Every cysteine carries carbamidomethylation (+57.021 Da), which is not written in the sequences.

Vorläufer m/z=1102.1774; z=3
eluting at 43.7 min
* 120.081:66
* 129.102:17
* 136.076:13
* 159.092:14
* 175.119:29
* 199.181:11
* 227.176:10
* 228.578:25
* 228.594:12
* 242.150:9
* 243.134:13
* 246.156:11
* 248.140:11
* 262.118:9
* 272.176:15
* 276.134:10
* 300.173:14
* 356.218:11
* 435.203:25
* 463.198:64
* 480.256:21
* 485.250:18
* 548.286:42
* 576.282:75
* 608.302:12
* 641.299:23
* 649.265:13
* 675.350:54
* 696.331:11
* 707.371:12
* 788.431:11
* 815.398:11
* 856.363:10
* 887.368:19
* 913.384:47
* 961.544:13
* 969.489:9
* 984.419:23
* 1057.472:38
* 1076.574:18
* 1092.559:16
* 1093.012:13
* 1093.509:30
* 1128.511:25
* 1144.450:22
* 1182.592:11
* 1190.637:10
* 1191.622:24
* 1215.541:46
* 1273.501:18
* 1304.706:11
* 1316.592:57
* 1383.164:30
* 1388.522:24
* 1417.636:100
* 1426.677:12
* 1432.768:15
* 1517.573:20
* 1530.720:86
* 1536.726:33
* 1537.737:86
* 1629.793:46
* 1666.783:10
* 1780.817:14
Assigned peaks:
175.119: y1 +R
480.256: y4 +GTF
696.331: y6 +TD
856.363: y7 +C
913.384: y8 +G
984.419: y9 +A
1144.450: y10 +C
1273.501: y11 +E
1388.522: y12 +D
1517.573: y13 +E
1057.472: y19(2+)
300.173: b2 +WI
485.250: b4 +GQ
1092.559: b10
1191.622: b11 +V
1304.706: b12 +L
1432.768: b14 +AG
272.176: a2
242.150: int LAG
356.218: int LEL
608.302: int PPGLNE
120.081: Imm-F
159.092: Imm-W
Likeliest peptide: WIGQPPGLNEVLAGLELEDECAGCTDGTFR - very strong, 99%
Formula: C142H218N38O49S2 | Calculated mass: 3303.5176 Da | Matched intensity: 30% | Bond coverage: 16 of 29 | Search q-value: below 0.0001 | Source protein: Ubiquitin carboxyl-terminal hydrolase CYLD (CYLD, Q9NQC7) | Protein's organism: Homo sapiens | Observed mass: 3303.510 Da

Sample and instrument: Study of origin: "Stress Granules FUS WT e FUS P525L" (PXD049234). The analysed material came from Homo sapiens. Peptides were generated by digestion with trypsin. These are HCD spectra acquired on Orbitrap Exploris 480.